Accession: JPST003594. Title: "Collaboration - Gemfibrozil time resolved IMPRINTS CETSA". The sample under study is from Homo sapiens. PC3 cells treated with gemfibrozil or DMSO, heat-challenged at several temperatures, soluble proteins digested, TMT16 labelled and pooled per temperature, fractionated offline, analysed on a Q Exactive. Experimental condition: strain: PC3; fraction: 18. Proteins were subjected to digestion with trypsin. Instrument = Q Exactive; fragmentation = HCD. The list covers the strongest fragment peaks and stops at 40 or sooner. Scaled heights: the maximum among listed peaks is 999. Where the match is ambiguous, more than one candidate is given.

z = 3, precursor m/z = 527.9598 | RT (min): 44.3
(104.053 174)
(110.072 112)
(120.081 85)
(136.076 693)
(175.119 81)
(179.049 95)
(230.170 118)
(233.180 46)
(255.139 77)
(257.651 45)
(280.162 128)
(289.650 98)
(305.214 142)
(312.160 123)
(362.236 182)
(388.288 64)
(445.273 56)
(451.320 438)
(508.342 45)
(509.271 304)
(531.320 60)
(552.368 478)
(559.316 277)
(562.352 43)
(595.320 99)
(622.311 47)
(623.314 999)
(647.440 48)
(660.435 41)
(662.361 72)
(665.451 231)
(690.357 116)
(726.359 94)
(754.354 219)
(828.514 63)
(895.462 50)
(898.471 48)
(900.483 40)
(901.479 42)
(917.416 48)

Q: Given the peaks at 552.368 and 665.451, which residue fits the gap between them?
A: The residue mass of leucine or isoleucine (L/I) is 113.084, which matches the gap of 113.083.

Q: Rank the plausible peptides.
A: [TMTpro]-GM[Oxidation]NMYLTK[TMTpro]
ID confidence: near certain

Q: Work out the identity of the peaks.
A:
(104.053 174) [M immonium]
(110.072 112) [n/a]
(120.081 85) [n/a]
(136.076 693) [Y immonium]
(175.119 81) [n/a]
(179.049 95) [n/a]
(230.170 118) [n/a]
(233.180 46) [n/a]
(255.139 77) [n/a]
(257.651 45) [n/a]
(280.162 128) [n/a]
(289.650 98) [n/a]
(305.214 142) [intact tag]
(312.160 123) [n/a]
(362.236 182) [b1]
(388.288 64) [n/a]
(445.273 56) [b2-CH4SO]
(451.320 438) [y1]
(508.342 45) [n/a]
(509.271 304) [b2]
(531.320 60) [n/a]
(552.368 478) [y2]
(559.316 277) [b3-CH4SO]
(562.352 43) [n/a]
(595.320 99) [a3]
(622.311 47) [n/a]
(623.314 999) [b3]
(647.440 48) [y3-H2O]
(660.435 41) [n/a]
(662.361 72) [n/a]
(665.451 231) [y3]
(690.357 116) [b4-CH4SO]
(726.359 94) [a4]
(754.354 219) [b4]
(828.514 63) [y4]
(895.462 50) [n/a]
(898.471 48) [n/a]
(900.483 40) [n/a]
(901.479 42) [n/a]
(917.416 48) [b5]

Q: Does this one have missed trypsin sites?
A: None.

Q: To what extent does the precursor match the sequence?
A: The calculated m/z comes out at 527.9590, for an error of +1.5 ppm.

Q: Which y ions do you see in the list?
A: y1, y2, y3 and y4.

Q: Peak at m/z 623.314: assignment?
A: At m/z 623.314 the ion is b3, which denotes the first 3 residues (GMN), charge 1+.